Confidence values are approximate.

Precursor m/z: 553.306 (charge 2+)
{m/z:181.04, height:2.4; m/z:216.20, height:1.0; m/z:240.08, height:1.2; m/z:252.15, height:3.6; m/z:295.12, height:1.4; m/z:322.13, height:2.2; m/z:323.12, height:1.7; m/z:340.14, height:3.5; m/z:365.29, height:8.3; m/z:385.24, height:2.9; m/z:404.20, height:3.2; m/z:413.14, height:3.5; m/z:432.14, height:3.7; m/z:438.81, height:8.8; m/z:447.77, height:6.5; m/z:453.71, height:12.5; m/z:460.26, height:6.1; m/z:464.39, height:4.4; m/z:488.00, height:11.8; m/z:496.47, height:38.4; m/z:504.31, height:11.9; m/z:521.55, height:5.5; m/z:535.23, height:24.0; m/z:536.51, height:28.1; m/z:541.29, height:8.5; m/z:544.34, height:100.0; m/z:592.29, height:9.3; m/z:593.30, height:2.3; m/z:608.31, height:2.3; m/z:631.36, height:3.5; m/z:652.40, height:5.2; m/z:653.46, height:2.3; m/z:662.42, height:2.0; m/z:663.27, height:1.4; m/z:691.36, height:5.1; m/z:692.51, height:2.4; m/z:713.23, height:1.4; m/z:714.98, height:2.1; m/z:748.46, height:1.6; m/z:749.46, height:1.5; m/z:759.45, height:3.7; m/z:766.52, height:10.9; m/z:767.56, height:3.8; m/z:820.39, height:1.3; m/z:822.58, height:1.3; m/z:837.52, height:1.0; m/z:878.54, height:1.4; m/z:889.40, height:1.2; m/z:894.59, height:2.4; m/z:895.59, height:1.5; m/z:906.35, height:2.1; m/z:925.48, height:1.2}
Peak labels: {"y1 +R[Label:13C(6)]": 181.04, "y2 +A": 252.15, "y3 +L": 365.29, "y4 +V": 464.39, "y6 +ST": 652.40, "y7 +N": 766.52, "y8 +Q": 894.59, "y8^2+": 447.77, "y9^2+ +P": 496.47, "b3 +NPQ": 340.14, "b5 +NS": 541.29, "b9": 925.48, "y8-H2O^2+": 438.81, "b3-H2O": 322.13, "prec-H2O^2+": 544.34, "y6 iso1": 653.46, "y7 iso1": 767.56, "y8 iso1": 895.59}
Putative peptide: NPQNSTVLAR[Label:13C(6)]
Confidence: very high
Other contenders: n/a
PTMs: a heavy SILAC label on R10
Chemical formula: C39[13C]6H78N16O16
Share of listed intensity explained: 56%
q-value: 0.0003
From protein: Treacle protein (TCOF1, Q13428)
Precursor neutral mass: 1104.597 Da
Stretches of unproven order: none

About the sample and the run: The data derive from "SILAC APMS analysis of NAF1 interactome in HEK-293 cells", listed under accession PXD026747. Organism of origin: Homo sapiens. Affinity purification of GFP-tagged H/ACA RNP proteins (NAF1, NHP2, GAR1) from inducible HEK293 cells with SILAC labelling against control cells without the tagged protein. The aim is to map the interactome and the assembly intermediates of box H/ACA RNPs. Conditions of this sample: strain: Flp-In T-REx 293; material: cells; time: 3 h induction. The protease used was trypsin. Spectra from LTQ Orbitrap Elite. Fragment masses are of low resolution, good to about 0.5 m/z.